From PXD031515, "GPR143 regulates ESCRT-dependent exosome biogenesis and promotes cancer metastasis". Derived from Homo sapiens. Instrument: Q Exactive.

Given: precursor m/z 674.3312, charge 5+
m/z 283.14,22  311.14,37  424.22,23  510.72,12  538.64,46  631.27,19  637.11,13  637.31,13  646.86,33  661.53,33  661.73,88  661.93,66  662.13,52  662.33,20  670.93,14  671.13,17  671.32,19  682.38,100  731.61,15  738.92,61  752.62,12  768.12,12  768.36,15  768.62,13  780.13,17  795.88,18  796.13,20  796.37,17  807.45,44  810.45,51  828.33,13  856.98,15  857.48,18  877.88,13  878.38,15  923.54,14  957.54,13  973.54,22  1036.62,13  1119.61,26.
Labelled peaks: -
Best match: no peptide assigned
Measured neutral mass: 3366.620 Da